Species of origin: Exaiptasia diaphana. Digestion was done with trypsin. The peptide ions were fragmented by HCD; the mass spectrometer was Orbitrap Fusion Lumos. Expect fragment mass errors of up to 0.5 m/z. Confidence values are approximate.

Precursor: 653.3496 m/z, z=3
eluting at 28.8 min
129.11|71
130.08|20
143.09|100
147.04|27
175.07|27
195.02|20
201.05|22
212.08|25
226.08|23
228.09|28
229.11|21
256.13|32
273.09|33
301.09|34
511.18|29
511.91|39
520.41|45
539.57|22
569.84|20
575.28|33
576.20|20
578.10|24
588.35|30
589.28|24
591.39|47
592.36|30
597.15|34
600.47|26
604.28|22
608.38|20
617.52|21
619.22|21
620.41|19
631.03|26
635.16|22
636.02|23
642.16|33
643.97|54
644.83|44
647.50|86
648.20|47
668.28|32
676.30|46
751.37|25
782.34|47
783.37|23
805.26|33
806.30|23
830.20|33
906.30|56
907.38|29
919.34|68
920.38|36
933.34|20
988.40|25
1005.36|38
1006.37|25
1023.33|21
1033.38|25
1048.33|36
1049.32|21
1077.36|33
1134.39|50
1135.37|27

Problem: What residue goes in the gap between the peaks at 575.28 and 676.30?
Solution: The gap comes to 101.02. The residue that fits is threonine (T), residue mass 101.05.

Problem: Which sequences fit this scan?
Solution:
- VREVLANKENETGETIR - 0.99

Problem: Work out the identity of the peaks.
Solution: {"647.50": "p-H2O+++", "919.34": "y8+", "782.34": "b7+", "676.30": "y6+", "520.41": "b9++", "920.38": "y8+ 13C", "1048.33": "y9+", "597.15": "b5+", "575.28": "y5+", "805.26": "y7+", "642.16": "b11++", "256.13": "b2+", "668.28": "b6+", "511.18": "b9-H2O++", "228.09": "a2+", "175.07": "y1+", "783.37": "b7+ 13C", "1049.32": "y9+ 13C", "195.02": "y3++"}

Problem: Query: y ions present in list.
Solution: y1, y3, y5, y6, y7, y8 and y9.

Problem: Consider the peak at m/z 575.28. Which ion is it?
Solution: The ion y5+ gives the peak at m/z 575.28; it corresponds to the last 5 residues (GETIR), charge 1+.